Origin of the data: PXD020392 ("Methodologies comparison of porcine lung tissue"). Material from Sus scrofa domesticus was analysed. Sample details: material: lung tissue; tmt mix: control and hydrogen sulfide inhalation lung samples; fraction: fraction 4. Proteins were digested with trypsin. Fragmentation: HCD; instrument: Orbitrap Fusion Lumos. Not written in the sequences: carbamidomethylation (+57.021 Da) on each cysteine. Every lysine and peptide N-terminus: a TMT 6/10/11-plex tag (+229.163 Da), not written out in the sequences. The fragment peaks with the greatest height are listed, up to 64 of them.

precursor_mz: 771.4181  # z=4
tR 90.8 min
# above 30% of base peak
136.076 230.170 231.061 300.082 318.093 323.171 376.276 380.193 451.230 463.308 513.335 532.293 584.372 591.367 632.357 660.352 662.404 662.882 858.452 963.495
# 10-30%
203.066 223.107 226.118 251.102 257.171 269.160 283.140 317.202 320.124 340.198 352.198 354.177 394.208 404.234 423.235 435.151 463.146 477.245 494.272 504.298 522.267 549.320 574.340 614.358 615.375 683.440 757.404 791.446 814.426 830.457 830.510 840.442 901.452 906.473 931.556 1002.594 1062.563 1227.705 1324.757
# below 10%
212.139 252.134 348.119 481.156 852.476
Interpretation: SSQQPTPPQQAPPGQPPQATFVAHK - 0.99
PTMs: only the fixed ones | Monoisotopic mass: 3081.6402 Da | Intensity explained: 52% | Backbone bonds with an ion: 16 of 24 | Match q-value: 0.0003 | Measured neutral mass: 3081.643 Da | Order not fixed by the main ion series: P7-A11, P12-Q15, P17-Q18
Explained peaks: [(230.170, "cleaved tag"), (252.134, "PPG internal"), (257.171, "y2^2"), (283.140, "PGQ internal"), (317.202, "b1"), (323.171, "PPQ internal"), (354.177, "QQP internal"), (376.276, "y1"), (380.193, "PPGQ internal"), (394.208, "QAPP internal"), (404.234, "b2"), (451.230, "PPQQ internal"), (477.245, "PPGQP internal"), (504.298, "a3"), (513.335, "y2"), (522.267, "PPQQA internal"), (532.293, "b3"), (584.372, "y3"), (614.358, "y9^2"), (632.357, "a4"), (660.352, "b4"), (662.882, "y10^2"), (683.440, "y4"), (757.404, "b5"), (830.457, "a6"), (830.510, "y5"), (840.442, "b6-18"), (852.476, "y14^2"), (858.452, "b6"), (931.556, "y6"), (1002.594, "y7"), (1227.705, "y9"), (1324.757, "y10")]